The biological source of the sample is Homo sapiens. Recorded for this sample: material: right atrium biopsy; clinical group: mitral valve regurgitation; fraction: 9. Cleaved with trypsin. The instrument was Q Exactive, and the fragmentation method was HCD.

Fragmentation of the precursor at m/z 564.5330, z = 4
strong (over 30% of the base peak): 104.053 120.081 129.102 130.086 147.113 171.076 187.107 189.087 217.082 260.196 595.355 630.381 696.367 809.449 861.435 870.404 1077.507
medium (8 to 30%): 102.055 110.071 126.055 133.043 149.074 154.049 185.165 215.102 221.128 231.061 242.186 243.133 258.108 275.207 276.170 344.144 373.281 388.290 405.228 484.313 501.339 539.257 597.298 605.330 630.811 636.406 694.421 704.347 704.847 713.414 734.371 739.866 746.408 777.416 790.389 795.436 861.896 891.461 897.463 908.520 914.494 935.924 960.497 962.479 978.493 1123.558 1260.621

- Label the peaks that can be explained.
  147.11 = y1 +K; 260.20 = y2 +I; 373.28 = y3 +I; 501.34 = y4 +Q; 630.38 = y5 +E; 777.42 = y6 +M[+15.9949]; 891.46 = y7 +N; 978.49 = y8 +S; 217.08 = b2 +SE; 605.33 = b5 +FKL; 734.37 = b6 +E; 962.48 = b8 +LD; 1077.51 = b9 +D; 539.26 = b9²⁺; 129.10 = y1-H2O; 130.09 = y1-NH3; 242.19 = y2-H2O; 484.31 = y4-NH3; 713.41 = y6-CH4SO; 914.49 = y8-CH4SO; 189.09 = a2; 187.11 = int DV-CO; 215.10 = int DV; 231.06 = int DD; 243.13 = int LE; 258.11 = int EQ; 276.17 = int FK; 344.14 = int LDD; 102.06 = imm(E); 104.05 = imm(M); 120.08 = imm(F)

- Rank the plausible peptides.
  * SEFKLELDDVTSNM[+15.9949]EQIIK - 99%